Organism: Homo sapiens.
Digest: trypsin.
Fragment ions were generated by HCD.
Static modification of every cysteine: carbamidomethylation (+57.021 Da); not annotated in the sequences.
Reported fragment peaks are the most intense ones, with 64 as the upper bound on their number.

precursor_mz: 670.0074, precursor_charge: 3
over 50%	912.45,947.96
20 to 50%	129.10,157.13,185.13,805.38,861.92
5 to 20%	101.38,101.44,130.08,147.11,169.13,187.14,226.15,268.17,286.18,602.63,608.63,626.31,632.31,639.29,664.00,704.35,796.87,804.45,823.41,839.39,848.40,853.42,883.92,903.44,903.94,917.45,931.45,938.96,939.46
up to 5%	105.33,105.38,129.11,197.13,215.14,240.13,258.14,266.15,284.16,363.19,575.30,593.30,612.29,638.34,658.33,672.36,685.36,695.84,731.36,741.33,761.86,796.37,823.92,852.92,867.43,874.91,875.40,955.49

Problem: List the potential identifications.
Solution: {"LATLSDQVNRRDFESEK": "very strong, 99%"}

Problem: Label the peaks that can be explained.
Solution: 147.11: y1; 363.19: y3; 639.29: y5; 704.35: y11²⁺; 761.86: y12²⁺; 805.38: y13²⁺; 861.92: y14²⁺; 912.45: y15²⁺; 608.63: y15³⁺; 947.96: y16²⁺; 632.31: y16³⁺; 185.13: b2; 286.18: b3; 685.36: b12²⁺; 823.41: b14²⁺; 931.45: b16²⁺; 130.08: y1-NH3; 258.14: y2-H2O; 695.84: y11-NH3²⁺; 796.37: y13-H2O²⁺; 796.87: y13-NH3²⁺; 852.92: y14-H2O²⁺; 903.44: y15-H2O²⁺; 903.94: y15-NH3²⁺; 938.96: y16-H2O²⁺; 939.46: y16-NH3²⁺; 268.17: b3-H2O; 157.13: a2; 664.00: precursor-H2O³⁺; 575.30: RRDF internal; 853.42: y14-H2O²⁺ isotope